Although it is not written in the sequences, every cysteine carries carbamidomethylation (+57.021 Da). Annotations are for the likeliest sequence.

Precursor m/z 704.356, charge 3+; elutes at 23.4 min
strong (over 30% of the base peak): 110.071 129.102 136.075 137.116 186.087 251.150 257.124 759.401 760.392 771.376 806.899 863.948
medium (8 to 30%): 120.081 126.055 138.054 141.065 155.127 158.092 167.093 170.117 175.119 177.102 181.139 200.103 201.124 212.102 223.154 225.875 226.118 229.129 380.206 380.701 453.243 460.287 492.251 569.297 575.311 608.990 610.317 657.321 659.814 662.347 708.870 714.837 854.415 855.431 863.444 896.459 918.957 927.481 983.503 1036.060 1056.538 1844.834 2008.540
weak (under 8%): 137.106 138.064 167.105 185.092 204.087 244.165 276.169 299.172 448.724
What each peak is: y1 (175.119) | y2 (276.169) | y4 (460.287) | y5 (575.311) | y6 (662.347) | y7 (759.401) | y7++ (380.206) | y8 (896.459) | y9 (983.503) | y9++ (492.251) | y12++ (657.321) | y13++ (714.837) | y14++ (771.376) | y15++ (806.899) | y16++ (863.444) | y17++ (927.481) | b3 (186.087) | b4 (257.124) | b7 (569.297) | y17-NH3++ (918.957) | a3 (158.092) | a4 (229.129) | internal PS (185.092) | internal AQ (200.103) | imm. H (110.071) | y16++ isotope (863.948)
Suggested sequence: GGAAQLALDKSDSHPSDALTR with an M+1 precursor - 0.90
Elemental formula: C87H144N28O33; Calculated monoisotopic mass: 2109.0451 Da; Protein match: Very long-chain specific acyl-CoA dehydrogenase, mitochondrial (ACADVL, P49748); Protein positions: 42-62; Taxon: Homo sapiens; Observed mass: 2110.046 Da (M+1 peak); Order not shown by the fragments: G1-A3, K10-D12, A18-L19

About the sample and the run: Organism: Homo sapiens. Sample conditions: material: primary proximal tubular epithelial cells; method: SILAC spike-in (heavy reference), Q Exactive. Peptides were fragmented with HCD.